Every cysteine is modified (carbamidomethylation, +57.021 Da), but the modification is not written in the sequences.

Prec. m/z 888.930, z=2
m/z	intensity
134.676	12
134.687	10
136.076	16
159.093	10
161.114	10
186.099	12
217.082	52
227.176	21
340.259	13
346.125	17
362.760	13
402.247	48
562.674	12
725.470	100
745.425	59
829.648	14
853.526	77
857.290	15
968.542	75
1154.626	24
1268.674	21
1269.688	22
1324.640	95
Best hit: SEEYNWDQPLIQVR
Conf.: very strong
Not ruled out: n/a
Modifications: none | Formula: C79H117N21O26 | Bonds covered: 7 of 13 | Source protein: Sodium/potassium-transporting ATPase subunit beta-2-like (LOC113501293, A0A7E5WCR2) | Protein positions: 45-58 | Species: Trichoplusia ni | Order not fixed by the main ion series: S1-E2, W6-D7, P9-I11, Q12-R14
Ions assigned:
402.247: y(3)
725.470: y(6)
853.526: y(7)
1154.626: y(9)
1268.674: y(10)
217.082: b(2)
346.125: b(3)
227.176: LI internal
136.076: immonium Y
159.093: immonium W
1269.688: y(10) M+1

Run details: Species listed for the study: Spodoptera frugiperda and Trichoplusia ni. Sample conditions: strain: High Five; material: cells; extract: tryptic peptides, high pH reversed-phase prefractionated; method: MaxQuant Andromeda peak list, HCD FTMS. Peptides were generated by digestion with trypsin. Peaks come from MaxQuant's processed lists, in which most multiply charged fragments are given as 1+.